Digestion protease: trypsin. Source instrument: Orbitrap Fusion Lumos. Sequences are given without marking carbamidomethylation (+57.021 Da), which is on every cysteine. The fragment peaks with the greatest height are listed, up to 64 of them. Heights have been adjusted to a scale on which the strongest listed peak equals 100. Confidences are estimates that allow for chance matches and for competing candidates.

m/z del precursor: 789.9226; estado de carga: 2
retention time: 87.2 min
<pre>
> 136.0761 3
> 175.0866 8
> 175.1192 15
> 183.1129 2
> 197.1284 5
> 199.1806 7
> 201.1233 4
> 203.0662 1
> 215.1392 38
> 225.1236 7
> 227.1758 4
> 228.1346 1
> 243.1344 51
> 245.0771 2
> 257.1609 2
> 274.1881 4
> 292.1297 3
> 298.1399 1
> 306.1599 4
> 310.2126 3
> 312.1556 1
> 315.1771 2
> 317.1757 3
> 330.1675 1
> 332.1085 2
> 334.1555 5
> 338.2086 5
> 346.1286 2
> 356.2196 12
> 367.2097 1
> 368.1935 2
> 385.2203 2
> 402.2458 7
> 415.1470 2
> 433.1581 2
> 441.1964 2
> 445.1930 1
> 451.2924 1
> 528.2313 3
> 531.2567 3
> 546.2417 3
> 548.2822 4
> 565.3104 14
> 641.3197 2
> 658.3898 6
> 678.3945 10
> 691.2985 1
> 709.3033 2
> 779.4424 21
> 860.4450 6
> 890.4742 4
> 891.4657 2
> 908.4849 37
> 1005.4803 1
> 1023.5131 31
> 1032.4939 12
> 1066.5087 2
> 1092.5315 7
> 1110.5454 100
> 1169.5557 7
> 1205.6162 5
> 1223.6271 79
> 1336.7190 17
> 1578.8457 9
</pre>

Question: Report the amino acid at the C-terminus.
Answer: Arginine, i.e. R.

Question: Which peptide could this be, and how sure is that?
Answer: ELILSDETLYQVR
Estimated confidence: very strong
Other candidates: nothing close

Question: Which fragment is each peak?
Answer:
1110.5454: y9
1223.6271: y10
243.1344: b2
215.1392: a2
908.4849: y7
1023.5131: y8
779.4424: y6
1336.7190: y11
175.1192: y1
565.3104: y4
356.2196: b3
678.3945: y5
1578.8457: precursor
1092.5315: y9-H2O
225.1236: b2-H2O
402.2458: y3
199.1806: LI-CO internal
1205.6162: y10-H2O
338.2086: b3-H2O
274.1881: y2
227.1758: LI internal
890.4742: y7-H2O
548.2822: y4-NH3
201.1233: LS internal
292.1297: YQ internal
136.0761: imm(Y)
433.1581: SDET internal
385.2203: y3-NH3
332.1085: SDE internal
257.1609: y2-NH3
891.4657: y7-NH3
183.1129: LS-H2O internal
245.0771: DE internal
228.1346: QV internal
203.0662: SD internal
445.1930: LSDE internal
451.2924: b4-H2O

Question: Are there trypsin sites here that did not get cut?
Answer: Missed cleavages: none.

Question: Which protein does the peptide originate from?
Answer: Phosphotransferase (g.27757, A0A1B6F4G1, Cuerna arida), residues 54 to 66; the same sequence is also encoded elsewhere (other genes: 3).

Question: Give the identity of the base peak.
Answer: The ion at m/z 1110.5454 is y9, corresponding to the last 9 residues (SDETLYQVR), charge 1+.

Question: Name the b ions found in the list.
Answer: b2 and b3.